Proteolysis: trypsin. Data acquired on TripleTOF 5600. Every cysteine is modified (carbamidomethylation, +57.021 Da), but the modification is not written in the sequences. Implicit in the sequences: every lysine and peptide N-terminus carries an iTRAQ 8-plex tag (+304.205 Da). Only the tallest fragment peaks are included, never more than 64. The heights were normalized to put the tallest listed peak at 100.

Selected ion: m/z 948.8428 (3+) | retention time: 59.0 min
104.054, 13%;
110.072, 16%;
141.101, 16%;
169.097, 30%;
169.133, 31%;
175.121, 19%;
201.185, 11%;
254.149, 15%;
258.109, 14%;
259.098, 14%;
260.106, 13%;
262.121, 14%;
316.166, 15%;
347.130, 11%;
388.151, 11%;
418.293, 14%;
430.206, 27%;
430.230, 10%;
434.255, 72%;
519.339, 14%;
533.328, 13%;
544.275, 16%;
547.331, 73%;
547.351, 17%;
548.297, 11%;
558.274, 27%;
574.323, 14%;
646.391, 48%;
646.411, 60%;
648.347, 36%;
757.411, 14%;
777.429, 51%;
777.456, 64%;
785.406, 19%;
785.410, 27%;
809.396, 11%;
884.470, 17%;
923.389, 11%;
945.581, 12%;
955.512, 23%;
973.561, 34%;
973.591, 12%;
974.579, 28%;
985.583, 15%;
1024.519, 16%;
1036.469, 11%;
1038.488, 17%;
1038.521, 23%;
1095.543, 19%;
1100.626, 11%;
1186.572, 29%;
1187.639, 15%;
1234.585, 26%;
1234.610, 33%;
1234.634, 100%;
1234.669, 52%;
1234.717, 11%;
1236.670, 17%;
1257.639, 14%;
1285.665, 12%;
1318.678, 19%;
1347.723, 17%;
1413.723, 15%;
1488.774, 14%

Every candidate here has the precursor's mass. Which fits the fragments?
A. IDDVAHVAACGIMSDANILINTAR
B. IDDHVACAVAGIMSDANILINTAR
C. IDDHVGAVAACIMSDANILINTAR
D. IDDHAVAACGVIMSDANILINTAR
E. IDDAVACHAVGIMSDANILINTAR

It's B: IDDHVACAVAGIMSDANILINTAR. b and y ions matched to peaks: 12 for A, 17 for B, 12 for C, 13 for D and 13 for E.

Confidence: 0.99
Fragment matches:
  648.35 b3
  1186.57 b8
  558.27 b7++
  785.41 b4
  955.51 b6
  175.12 y1
  1318.68 y12
  884.47 b5
  110.07 Imm-H
  985.58 y9
  1187.64 y11
  1413.72 b11
  418.29 b1
  574.32 y5
  757.41 a4
  1488.77 y14
  533.33 b2
  104.05 Imm-M
  1285.67 b9
  1100.63 y10